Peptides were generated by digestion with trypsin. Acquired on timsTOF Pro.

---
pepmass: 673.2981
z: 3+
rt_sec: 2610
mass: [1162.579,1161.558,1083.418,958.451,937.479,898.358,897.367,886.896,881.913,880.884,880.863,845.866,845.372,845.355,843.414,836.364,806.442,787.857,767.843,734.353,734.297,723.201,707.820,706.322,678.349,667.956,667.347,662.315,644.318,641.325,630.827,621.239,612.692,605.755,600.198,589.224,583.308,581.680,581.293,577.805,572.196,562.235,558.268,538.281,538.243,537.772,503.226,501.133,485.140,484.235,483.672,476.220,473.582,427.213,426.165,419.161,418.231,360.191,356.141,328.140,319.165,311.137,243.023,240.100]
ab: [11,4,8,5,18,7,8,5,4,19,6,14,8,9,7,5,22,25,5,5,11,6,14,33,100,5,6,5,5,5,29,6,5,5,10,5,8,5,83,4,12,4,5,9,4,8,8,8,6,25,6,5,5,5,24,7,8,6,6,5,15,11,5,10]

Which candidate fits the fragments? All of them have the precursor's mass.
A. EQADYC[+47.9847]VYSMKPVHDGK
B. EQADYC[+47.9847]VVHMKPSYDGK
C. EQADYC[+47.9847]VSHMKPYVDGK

Selected: C, EQADYC[+47.9847]VSHMKPYVDGK. Counting the matched b and y ions gives 8 for A, 8 for B and 13 for C.

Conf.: highly likely
Peak identities: 319.165: y3 | 418.231: y4 | 581.293: y5 | 678.349: y6 | 806.442: y7 | 937.479: y8 | 537.772: y9 2+ | 1161.558: y10 | 630.827: y11 2+ | 706.322: y12 2+ | 787.857: y13 2+ | 845.372: y14 2+ | 880.884: y15 2+ | 836.364: y14-H2O 2+ | 240.100: b2-H2O | 311.137: b3-H2O | 426.165: b4-H2O | 589.224: b5-H2O | 356.141: int. SHM | 360.191: int. PYV | 484.235: int. SHMK | 501.133: int. ADYC[+47.9847] | 845.866: y14 2+ 13C